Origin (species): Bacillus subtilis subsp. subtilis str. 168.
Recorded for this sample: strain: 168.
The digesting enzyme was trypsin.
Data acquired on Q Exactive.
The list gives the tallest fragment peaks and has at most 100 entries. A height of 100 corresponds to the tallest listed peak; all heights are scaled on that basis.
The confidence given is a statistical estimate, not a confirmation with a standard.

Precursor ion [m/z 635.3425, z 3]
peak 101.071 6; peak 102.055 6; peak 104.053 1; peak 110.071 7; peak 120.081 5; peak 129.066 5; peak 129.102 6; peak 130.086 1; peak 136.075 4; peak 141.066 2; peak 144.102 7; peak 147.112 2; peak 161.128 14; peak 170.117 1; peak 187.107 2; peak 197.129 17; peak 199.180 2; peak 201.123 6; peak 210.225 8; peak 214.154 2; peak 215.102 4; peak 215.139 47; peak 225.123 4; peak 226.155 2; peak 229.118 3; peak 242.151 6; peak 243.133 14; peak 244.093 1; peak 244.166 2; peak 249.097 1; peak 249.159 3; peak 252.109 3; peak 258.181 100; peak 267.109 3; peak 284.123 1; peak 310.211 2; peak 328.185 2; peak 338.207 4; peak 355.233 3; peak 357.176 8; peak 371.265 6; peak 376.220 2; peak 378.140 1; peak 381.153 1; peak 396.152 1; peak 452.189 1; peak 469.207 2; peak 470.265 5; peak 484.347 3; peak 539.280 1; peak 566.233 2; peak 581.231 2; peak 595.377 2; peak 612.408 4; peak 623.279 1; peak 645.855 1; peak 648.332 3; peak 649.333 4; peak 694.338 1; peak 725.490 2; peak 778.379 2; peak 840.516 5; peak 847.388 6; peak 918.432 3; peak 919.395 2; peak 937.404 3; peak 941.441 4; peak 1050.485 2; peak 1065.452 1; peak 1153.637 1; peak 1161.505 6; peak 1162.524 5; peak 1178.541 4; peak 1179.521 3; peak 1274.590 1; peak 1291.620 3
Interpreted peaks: none made
Putative peptide: no reliable match